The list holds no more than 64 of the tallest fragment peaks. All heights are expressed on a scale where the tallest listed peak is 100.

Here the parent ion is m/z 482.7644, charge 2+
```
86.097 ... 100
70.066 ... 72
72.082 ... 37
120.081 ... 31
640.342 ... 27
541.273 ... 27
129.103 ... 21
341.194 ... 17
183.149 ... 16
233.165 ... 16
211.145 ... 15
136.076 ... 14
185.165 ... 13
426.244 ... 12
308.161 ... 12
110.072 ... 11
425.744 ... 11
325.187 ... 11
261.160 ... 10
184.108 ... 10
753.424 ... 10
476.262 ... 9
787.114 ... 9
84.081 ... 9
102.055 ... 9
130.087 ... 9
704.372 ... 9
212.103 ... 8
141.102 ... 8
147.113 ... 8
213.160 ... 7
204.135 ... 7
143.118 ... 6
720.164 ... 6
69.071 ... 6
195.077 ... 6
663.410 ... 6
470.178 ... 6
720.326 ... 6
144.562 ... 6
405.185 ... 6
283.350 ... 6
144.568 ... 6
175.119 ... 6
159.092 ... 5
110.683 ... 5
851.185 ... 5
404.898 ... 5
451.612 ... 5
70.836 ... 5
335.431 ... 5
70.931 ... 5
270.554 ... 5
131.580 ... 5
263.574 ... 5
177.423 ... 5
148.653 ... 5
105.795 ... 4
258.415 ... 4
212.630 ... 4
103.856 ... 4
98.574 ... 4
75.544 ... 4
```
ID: NPLVAEHGK
Confidence: confident, 99%
Close rivals: none
Mods: none
Molecular formula: C42H69N13O13
Calculated monoisotopic mass: 963.5138 Da
Share of listed intensity explained: 63%
Measured neutral mass: 963.514 Da
Peptide ends: one end was not made by the enzyme
Order not shown by the fragments: A5-E6
Peak annotations:
  86.097 immonium L/I
  70.066 immonium P
  72.082 immonium V
  640.342 y6
  541.273 y5
  129.103 y1-H2O
  341.194 y3
  183.149 internal PL-CO
  211.145 internal PL
  185.165 internal LV-CO
  308.161 b3-NH3
  110.072 immonium H
  425.744 y8++
  325.187 b3
  184.108 a2
  753.424 y7
  84.081 immonium K-NH3
  102.055 immonium E
  130.087 y1-NH3
  212.103 b2
  147.113 y1
  213.160 internal LV
  204.135 y2
  195.077 b2-NH3

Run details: The sample derives from Dicentrarchus labrax. Conditions of this sample: material: liver; time: 85 days of feeding. Digestion was done with trypsin. Instrument of acquisition: Q Exactive.